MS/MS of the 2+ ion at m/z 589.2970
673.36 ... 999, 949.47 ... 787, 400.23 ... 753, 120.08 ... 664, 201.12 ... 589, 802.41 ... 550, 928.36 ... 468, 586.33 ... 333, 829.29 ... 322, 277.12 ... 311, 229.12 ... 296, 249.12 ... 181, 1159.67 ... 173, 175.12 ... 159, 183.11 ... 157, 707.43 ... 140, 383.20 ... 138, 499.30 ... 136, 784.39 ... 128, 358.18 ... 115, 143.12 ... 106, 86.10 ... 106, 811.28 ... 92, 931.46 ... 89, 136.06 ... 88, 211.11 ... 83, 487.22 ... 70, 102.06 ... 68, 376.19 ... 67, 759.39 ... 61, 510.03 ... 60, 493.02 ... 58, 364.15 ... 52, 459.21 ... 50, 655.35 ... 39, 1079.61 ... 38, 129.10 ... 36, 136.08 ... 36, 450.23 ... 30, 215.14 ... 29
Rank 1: EVFESSVPQR
Reliability: confident
Monoisotopic mass: 1176.5775 Da; Precursor mass error: +1.7 ppm; Intensity explained: 76%; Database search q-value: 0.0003; Source protein: Mitotic checkpoint serine/threonine-protein kinase BUB1 beta (BUB1B, O60566); Protein positions: 215-224; Protein's organism: Homo sapiens; Neutral mass: 1176.579 Da; Residues the ladder does not order: E1-V2, P8-Q9
Labelled peaks:
175.12  y1 +R
400.23  y3 +PQ
499.30  y4 +V
586.33  y5 +S
673.36  y6 +S
802.41  y7 +E
949.47  y8 +F
229.12  b2 +EV
376.19  b3 +F
383.20  y3-NH3
655.35  y6-H2O
784.39  y7-H2O
931.46  y8-H2O
211.11  b2-H2O
358.18  b3-H2O
487.22  b4-H2O
102.06  a1
201.12  a2
249.12  internal FE-CO
277.12  internal FE
364.15  internal FES
120.08  immonium F

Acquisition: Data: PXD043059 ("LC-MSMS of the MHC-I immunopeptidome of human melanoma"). Sample source (organism): Homo sapiens. The sample: extract: MHC class I immunoprecipitated peptides. Protease digestion: not performed. The instrument used was orbitrap.